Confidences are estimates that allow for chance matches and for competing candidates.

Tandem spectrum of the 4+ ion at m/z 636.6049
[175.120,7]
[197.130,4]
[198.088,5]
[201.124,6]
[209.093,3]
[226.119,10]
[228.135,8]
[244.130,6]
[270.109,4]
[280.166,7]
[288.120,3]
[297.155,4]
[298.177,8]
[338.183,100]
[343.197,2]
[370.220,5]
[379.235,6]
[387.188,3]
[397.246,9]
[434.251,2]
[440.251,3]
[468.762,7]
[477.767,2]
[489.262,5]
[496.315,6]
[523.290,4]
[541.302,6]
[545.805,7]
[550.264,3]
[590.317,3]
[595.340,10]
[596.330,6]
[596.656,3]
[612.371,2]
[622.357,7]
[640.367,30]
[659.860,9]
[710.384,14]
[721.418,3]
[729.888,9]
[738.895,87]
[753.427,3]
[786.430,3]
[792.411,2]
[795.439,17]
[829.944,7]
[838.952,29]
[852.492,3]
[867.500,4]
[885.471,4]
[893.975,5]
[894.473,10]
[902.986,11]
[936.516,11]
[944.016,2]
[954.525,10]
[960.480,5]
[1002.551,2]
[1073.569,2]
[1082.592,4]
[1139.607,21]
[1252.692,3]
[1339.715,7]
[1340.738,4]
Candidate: DKPVTVVQSIGTEVIGTLRPDYR - confident
PTMs: none
Elemental formula: C112H187N31O36
Error: +5.9 ppm
Matched intensity: 84%
Cleavages seen: 16 of 22
Species: Mus musculus
Residues the ladder does not order: D1-K2, P3-V4, G16-R19, P20-D21
Matched peaks:
y1 175.12
int. PV 197.13
int. VT 201.12
b2-H2O 226.12
int. VQ 228.14
b2 244.13
int. GTE-H2O 270.11
int. PVT-H2O 280.17
int. GTE 288.12
int. PVT 298.18
y2 338.18
b7^2+ 370.22
int. GTEV 387.19
int. PVTV 397.25
b8^2+ 434.25
b4 440.25
b9-H2O^2+ 468.76
b9^2+ 477.77
y8^2+ 489.26
int. PVTVV 496.32
b5-H2O 523.29
b5 541.30
y9^2+ 545.81
y4 550.26
y10^2+ 595.34
a6 612.37
b6-H2O 622.36
b6 640.37
y11^2+ 659.86
y12^2+ 710.38
y13-H2O^2+ 729.89
y13^2+ 738.90
y14-H2O^2+ 786.43
y14^2+ 795.44
y15-H2O^2+ 829.94
y15^2+ 838.95
b8 867.50
y16-H2O^2+ 893.98
y16-NH3^2+ 894.47
y16^2+ 902.99
b9-H2O 936.52
b9 954.53
y9-NH3 1073.57

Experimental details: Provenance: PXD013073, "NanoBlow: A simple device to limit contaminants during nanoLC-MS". Sample organism: Mus musculus. Sample details: material: brain tryptic digest; dose: 100 ng peptide injected. Digestion protease: trypsin. Fragmentation by HCD; spectra measured on Q Exactive.